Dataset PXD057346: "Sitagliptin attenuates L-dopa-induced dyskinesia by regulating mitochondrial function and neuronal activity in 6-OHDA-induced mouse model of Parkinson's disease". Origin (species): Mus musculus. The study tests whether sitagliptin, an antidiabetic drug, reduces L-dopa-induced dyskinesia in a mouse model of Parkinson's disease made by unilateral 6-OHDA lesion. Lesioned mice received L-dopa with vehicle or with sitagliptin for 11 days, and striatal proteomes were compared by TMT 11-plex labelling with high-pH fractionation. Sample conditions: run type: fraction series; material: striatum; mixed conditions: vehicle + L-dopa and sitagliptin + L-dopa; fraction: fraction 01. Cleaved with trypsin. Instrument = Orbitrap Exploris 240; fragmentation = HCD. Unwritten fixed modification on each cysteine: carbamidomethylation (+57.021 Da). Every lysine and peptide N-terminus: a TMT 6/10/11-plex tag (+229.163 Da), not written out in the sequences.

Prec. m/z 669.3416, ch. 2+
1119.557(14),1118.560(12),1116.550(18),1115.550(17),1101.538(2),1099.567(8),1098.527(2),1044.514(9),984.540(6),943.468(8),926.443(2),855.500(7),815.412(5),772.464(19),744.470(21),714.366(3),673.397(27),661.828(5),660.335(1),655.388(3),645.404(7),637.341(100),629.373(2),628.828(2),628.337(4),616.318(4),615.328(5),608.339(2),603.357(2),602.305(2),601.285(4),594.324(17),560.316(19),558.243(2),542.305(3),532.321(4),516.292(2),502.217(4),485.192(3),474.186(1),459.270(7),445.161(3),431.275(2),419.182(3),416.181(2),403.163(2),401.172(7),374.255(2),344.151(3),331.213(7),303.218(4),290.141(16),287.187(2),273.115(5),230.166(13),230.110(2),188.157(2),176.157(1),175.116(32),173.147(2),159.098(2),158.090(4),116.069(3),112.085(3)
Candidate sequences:
- TQTLVM[Oxidation]EDR (99%)
Mods: oxidation on M6
Calculated mass: 1336.6860 Da
Explained intensity: 70%
Cleavages seen: 8 of 8
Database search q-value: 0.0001
From protein: Metabotropic glycine receptor (Gpr158, Q8C419)
Position in protein: 920-928
Assigned peaks:
- imm(R-NH3), 112.085
- y1-NH3, 158.090
- y1, 175.116
- intact tag, 230.166
- y2-NH3, 273.115
- y2, 290.141
- a1, 303.218
- b1, 331.213
- y3-H2O, 401.172
- y3, 419.182
- a2, 431.275
- b2, 459.270
- y4-CH4SO, 502.217
- a3, 532.321
- b3-H2O, 542.305
- b3, 560.316
- y5-CH4SO, 601.285
- p-CH4SO(2+), 637.341
- a4, 645.404
- b4-H2O, 655.388
- p-H2O(2+), 660.335
- b4, 673.397
- y6-CH4SO, 714.366
- a5, 744.470
- b5, 772.464
- y7-CH4SO, 815.412
- b6-CH4SO, 855.500
- y8-CH4SO, 943.468
- b7-CH4SO, 984.540
- b8-CH4SO, 1099.567